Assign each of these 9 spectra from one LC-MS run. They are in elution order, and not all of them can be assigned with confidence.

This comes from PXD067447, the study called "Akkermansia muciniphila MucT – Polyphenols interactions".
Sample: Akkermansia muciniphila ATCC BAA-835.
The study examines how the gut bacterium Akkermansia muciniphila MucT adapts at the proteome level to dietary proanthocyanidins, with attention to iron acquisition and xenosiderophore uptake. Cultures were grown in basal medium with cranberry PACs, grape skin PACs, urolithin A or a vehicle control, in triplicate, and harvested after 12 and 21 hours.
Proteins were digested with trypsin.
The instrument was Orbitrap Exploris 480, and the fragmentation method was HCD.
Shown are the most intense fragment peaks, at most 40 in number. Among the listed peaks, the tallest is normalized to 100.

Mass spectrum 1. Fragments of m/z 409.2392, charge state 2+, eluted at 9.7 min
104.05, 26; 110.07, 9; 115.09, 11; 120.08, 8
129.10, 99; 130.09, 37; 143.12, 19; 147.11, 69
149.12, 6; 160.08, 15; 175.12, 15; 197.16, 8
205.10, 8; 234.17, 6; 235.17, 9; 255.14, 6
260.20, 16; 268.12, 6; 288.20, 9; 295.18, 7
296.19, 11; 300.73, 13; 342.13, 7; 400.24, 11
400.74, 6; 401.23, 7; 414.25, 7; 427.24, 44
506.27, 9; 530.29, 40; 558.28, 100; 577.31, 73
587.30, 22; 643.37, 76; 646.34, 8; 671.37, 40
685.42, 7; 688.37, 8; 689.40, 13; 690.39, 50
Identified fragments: 147.11 y1+ +K, 260.20 y2+ +I, 427.24 b5+, 558.28 b6+ +M, 671.37 b7+ +I, 129.10 y1-H2O+, 130.09 y1-NH3+, 643.37 a7+, 104.05 immonium M
Sequences that fit:
#1 RGGVGMIK (weak)

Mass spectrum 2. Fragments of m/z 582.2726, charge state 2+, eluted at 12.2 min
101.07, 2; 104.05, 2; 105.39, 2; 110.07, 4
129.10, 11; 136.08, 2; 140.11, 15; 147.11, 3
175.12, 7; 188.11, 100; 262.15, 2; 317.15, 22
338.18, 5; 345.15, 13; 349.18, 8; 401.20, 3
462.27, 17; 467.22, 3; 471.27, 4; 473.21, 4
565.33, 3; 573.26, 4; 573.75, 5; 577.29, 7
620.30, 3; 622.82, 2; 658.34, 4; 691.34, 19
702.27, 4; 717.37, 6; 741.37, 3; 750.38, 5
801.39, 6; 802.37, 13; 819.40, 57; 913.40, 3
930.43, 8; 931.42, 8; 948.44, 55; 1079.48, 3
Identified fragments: -
Sequences that fit: no reliable match

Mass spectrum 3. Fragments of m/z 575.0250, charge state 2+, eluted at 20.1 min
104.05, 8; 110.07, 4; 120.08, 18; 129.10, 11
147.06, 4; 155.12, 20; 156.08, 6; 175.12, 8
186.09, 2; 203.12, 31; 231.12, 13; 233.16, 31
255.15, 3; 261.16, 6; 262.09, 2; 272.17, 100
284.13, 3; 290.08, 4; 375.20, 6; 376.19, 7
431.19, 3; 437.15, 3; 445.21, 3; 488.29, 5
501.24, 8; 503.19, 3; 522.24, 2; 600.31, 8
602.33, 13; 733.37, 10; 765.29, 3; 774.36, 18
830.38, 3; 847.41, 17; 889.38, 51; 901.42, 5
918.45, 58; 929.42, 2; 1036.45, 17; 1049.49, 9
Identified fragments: -
Sequences that fit: unassigned
Some peaks fit a peptide that may have been co-isolated: VMANMNIAER/2 at m/z 574.78, with 175.12 y1+, 231.12 b2+, 375.20 y3+, 488.29 y4+, 602.33 y5+, 733.37 y6+, 847.41 y7+, 918.45 y8+, 1049.49 y9+

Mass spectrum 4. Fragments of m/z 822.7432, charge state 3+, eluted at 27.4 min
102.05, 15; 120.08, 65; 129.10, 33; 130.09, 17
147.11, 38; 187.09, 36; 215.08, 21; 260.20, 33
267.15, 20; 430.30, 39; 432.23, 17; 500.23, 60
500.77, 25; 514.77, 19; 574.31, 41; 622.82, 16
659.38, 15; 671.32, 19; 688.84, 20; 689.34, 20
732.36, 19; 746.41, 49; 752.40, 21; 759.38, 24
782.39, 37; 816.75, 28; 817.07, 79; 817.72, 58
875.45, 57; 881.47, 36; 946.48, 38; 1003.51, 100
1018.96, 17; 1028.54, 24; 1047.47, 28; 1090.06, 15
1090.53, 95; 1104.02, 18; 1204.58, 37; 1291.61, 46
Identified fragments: 147.11 y1+ +K, 260.20 y2+ +L, 430.30 y4+ +GL, 1018.96 b19++, 1047.47 b20++ +G, 1104.02 b21++ +L, 129.10 y1-H2O+, 130.09 y1-NH3+, 817.07 precursor-NH3+++, 102.05 immonium E
Sequences that fit:
#1 RNAVICESSAIDSGM(+15.99)DGWKGLLK (weak)

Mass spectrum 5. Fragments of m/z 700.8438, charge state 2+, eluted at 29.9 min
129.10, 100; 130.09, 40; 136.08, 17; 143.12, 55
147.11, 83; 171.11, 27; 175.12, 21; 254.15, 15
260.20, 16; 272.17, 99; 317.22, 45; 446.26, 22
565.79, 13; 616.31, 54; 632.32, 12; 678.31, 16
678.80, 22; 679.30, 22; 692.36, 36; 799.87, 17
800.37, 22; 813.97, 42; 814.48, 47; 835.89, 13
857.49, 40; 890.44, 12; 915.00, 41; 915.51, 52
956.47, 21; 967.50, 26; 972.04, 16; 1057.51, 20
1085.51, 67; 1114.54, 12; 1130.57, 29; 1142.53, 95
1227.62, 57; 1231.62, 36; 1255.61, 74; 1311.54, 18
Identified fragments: -
Sequences that fit: no reliable match

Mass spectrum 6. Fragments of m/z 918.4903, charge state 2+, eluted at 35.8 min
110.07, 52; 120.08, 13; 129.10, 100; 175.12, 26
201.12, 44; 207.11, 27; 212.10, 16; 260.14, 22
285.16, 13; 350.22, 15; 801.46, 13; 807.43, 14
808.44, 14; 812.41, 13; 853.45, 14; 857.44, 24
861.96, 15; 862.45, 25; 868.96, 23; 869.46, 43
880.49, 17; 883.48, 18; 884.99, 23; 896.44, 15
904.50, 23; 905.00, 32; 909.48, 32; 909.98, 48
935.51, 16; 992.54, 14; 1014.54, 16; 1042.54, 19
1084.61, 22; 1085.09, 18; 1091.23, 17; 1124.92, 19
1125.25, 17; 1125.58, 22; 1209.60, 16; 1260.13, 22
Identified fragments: -
Sequences that fit: none found

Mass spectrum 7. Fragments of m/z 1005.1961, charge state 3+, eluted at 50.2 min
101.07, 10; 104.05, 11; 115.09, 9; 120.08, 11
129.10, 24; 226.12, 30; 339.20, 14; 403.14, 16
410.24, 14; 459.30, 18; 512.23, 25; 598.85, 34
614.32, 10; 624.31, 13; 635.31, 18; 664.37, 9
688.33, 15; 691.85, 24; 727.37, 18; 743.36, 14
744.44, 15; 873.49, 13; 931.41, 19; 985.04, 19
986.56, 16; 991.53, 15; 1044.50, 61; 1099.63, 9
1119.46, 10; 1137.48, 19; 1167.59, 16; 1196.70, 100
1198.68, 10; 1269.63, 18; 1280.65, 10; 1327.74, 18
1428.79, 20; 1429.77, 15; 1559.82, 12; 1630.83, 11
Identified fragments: -
Sequences that fit: unidentified
Some peaks fit a peptide that may have been co-isolated: DLQKEEGMLPQIAMTMPLLEGLDGVRK/3 at m/z 1004.85, with 459.30 y4+, 614.32 b5+, 743.36 b6+, 931.41 b8+, 986.56 y9+, 1044.50 b9+, 1196.70 y11+, 1327.74 y12+, 1428.79 y13+

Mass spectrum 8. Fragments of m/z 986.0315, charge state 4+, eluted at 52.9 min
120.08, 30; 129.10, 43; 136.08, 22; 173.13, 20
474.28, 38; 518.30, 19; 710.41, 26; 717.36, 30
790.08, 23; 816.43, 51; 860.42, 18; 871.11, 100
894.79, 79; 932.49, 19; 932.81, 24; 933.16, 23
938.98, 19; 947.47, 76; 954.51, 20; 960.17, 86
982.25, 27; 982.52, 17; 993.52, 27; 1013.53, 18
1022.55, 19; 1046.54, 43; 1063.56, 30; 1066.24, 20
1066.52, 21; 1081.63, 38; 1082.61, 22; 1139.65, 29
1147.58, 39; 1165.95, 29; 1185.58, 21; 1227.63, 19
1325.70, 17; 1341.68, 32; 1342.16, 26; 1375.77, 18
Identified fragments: 474.28 y4+, 717.36 y6+ +NE, 816.43 y7+ +V, 947.47 y8+ +M, 1046.54 y9+ +V, 1147.58 y10+ +T, 960.17 y26+++, 1063.56 b9+, 1013.53 b18++, 129.10 y1-H2O+, 120.08 immonium F
Sequences that fit:
#1 AFDFIREIAPATLETGRHVLKEDALTVMVNEPVMK (weak)

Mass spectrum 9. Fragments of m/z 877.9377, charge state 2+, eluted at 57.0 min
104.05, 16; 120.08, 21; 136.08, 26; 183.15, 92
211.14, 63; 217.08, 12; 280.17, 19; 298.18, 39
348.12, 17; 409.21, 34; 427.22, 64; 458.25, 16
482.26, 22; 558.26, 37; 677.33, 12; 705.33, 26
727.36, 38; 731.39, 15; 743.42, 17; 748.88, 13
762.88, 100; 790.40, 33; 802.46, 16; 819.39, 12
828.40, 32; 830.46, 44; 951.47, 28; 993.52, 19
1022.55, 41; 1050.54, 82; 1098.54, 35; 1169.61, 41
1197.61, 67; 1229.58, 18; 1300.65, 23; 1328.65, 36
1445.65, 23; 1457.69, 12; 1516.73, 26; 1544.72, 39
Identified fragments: -
Sequences that fit: unassigned